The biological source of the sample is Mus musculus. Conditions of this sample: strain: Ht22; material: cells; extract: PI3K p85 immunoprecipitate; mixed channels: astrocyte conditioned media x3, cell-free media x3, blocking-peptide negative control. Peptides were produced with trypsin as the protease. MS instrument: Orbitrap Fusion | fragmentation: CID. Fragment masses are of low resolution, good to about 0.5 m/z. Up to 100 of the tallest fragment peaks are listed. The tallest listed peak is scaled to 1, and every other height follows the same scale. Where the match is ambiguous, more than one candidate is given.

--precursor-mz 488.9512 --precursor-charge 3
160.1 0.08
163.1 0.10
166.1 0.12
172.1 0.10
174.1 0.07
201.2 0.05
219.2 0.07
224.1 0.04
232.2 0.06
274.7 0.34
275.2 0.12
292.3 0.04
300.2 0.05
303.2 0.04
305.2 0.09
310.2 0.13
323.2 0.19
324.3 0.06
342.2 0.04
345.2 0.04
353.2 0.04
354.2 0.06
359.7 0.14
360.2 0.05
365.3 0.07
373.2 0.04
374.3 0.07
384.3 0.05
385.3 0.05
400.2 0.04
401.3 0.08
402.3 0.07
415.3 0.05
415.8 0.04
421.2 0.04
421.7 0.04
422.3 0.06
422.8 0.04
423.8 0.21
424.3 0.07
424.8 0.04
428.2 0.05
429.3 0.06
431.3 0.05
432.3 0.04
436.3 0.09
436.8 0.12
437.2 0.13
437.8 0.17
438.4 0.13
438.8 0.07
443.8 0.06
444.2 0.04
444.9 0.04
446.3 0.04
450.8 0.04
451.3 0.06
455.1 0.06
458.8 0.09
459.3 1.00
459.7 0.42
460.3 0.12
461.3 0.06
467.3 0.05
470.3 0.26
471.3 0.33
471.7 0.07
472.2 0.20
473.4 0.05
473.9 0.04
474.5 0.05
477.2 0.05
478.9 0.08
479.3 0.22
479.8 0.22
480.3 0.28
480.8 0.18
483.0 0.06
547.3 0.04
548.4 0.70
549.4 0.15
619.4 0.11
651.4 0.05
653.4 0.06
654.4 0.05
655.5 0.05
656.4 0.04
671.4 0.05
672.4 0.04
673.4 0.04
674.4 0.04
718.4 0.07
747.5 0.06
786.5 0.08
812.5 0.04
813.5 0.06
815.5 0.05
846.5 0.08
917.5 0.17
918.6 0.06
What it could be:
  [iTRAQ8plex]-LNDAQAPK[iTRAQ8plex]: 0.90
Chemical formula: C50[13C]14H109N17[15N]2O19
Precursor mass error: -16.3 ppm
Bonds covered: 4 of 7
Protein match: Immunoglobulin G-binding protein A (spa, P38507)
Measured neutral mass: 1463.832 Da
Ions assigned: 274.7 (y2 2+); 310.2 (y3 2+); 359.7 (b4 2+); 423.8 (b5 2+); 451.3 (y1); 459.3 (b6 2+); 548.4 (y2); 549.4 (y2 iso1); 619.4 (y3); 718.4 (b4); 747.5 (y4); 846.5 (b5); 917.5 (b6); 918.6 (b6 iso1)